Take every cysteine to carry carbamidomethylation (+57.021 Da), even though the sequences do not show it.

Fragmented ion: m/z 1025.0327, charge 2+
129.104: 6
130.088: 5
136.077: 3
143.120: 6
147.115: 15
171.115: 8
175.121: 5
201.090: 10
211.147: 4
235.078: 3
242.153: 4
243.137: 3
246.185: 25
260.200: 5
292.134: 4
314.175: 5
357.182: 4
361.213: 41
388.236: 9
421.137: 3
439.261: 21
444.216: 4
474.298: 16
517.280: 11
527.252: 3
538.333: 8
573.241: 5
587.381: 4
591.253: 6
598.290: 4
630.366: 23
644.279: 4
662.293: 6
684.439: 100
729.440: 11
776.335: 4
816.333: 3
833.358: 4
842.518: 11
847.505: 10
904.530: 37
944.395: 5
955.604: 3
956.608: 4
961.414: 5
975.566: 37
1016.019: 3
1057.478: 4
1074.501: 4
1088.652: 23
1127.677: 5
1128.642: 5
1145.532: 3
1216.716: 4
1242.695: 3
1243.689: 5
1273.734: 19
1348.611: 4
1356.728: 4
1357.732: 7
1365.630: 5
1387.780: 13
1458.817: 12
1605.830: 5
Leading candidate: GLADSM[Oxidation]ANGQLAGYPLIDVK
Posterior probability: 0.99
Modifications: oxidation on M6
Cleavages seen: 18 of 19
From protein: Elongation factor G (fusA, A0A1D2JVD7)
Taxon: Brochothrix thermosphacta
Observed mass: 2048.051 Da
Stretches of unproven order: G1-L2
Annotation: [(129.10, "y1-H2O"), (130.09, "y1-NH3"), (136.08, "Y immonium"), (143.12, "a2"), (147.12, "y1"), (171.12, "b2"), (211.15, "int(PL)"), (235.08, "int(SM[Oxidation])"), (242.15, "b3"), (246.19, "y2"), (292.13, "int(AGY)"), (357.18, "b4"), (361.21, "y3"), (439.26, "int(PLID)"), (444.22, "b5"), (474.30, "y4"), (527.25, "b6-CH4SO"), (538.33, "int(PLIDV)"), (573.24, "b6-H2O"), (587.38, "y5"), (591.25, "b6"), (598.29, "b7-CH4SO"), (644.28, "b7-H2O"), (662.29, "b7"), (684.44, "y6"), (776.34, "b8"), (816.33, "b9-NH3"), (833.36, "b9"), (847.51, "y7"), (904.53, "y8"), (944.40, "b10-NH3"), (961.41, "b10"), (975.57, "y9"), (1057.48, "b11-NH3"), (1074.50, "b11"), (1088.65, "y10"), (1145.53, "b12"), (1216.72, "y11"), (1273.73, "y12"), (1348.61, "b14-NH3"), (1365.63, "b14"), (1387.78, "y13"), (1458.82, "y14")]
Further peaks fit a co-eluting peptide: AEIETM[Oxidation]NDGDILVLENVR/2 at m/z 1024.01, with y1 175.12, b2 201.09, b3 314.18, y3 388.24, y4 517.28, y5 630.37, y6 729.44, y7 842.52, y8 955.60, y12 1356.73

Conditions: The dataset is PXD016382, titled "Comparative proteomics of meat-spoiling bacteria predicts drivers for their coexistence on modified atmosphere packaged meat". Sample details: material: bacterial cells; medium: meat simulation medium; time: exponential growth phase. The sample was digested using trypsin. The spectra come from Q Exactive HF-X, and fragmentation was by HCD.